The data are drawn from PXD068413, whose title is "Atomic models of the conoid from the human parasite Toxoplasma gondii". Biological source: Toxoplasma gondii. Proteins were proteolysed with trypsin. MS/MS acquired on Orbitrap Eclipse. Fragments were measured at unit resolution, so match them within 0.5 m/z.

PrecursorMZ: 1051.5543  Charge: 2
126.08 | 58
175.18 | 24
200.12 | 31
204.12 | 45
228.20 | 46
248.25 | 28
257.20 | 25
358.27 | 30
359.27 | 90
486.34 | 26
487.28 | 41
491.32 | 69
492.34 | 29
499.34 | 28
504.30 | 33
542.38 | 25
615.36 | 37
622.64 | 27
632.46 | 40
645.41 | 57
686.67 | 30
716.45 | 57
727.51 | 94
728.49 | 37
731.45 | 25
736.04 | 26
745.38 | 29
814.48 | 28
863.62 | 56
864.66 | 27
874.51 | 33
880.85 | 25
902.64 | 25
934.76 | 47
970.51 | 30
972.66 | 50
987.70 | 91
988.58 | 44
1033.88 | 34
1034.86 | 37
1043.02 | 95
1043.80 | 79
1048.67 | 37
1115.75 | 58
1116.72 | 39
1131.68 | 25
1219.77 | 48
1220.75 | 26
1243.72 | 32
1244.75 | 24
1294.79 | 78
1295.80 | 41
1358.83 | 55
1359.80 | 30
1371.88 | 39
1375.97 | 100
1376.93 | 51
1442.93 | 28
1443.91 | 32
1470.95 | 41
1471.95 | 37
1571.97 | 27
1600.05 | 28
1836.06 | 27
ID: VQDRLDFLQQQVQQQTK
Probability correct: 99%
Formula: C90H148N28O30 | Error: +1.2 ppm | Bonds covered: 12 of 16 | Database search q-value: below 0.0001 | Source protein: Transmembrane protein (TGME49_311230, A0A125YPQ0) | Species: Toxoplasma gondii | Observed mass: 2101.094 Da
Peak annotations:
126.08 | 58 "?"
175.18 | 24 "?"
200.12 | 31 "?"
204.12 | 45 "?"
228.20 | 46 "b2"
248.25 | 28 "y2"
257.20 | 25 "?"
358.27 | 30 "?"
359.27 | 90 "?"
486.34 | 26 "y4-18"
487.28 | 41 "?"
491.32 | 69 "?"
492.34 | 29 "?"
499.34 | 28 "b4"
504.30 | 33 "y4"
542.38 | 25 "?"
615.36 | 37 "?"
622.64 | 27 "b10^2+"
632.46 | 40 "y5"
645.41 | 57 "?"
686.67 | 30 "b11^2+"
716.45 | 57 "?"
727.51 | 94 "b6"
728.49 | 37 "b6 isotope"
731.45 | 25 "y6"
736.04 | 26 "b12^2+"
745.38 | 29 "?"
814.48 | 28 "?"
863.62 | 56 "?"
864.66 | 27 "?"
874.51 | 33 "b7"
880.85 | 25 "y14^2+"
902.64 | 25 "?"
934.76 | 47 "?"
970.51 | 30 "?"
972.66 | 50 "?"
987.70 | 91 "y8"
988.58 | 44 "y8 isotope"
1033.88 | 34 "?"
1034.86 | 37 "?"
1043.02 | 95 "precursor-18^2+"
1043.80 | 79 "?"
1048.67 | 37 "?"
1115.75 | 58 "y9"
1116.72 | 39 "y9 isotope"
1131.68 | 25 "?"
1219.77 | 48 "?"
1220.75 | 26 "?"
1243.72 | 32 "b10"
1244.75 | 24 "b10 isotope"
1294.79 | 78 "?"
1295.80 | 41 "?"
1358.83 | 55 "?"
1359.80 | 30 "?"
1371.88 | 39 "b11"
1375.97 | 100 "y11"
1376.93 | 51 "y11 isotope"
1442.93 | 28 "a12"
1443.91 | 32 "?"
1470.95 | 41 "b12"
1471.95 | 37 "b12 isotope"
1571.97 | 27 "?"
1600.05 | 28 "?"
1836.06 | 27 "?"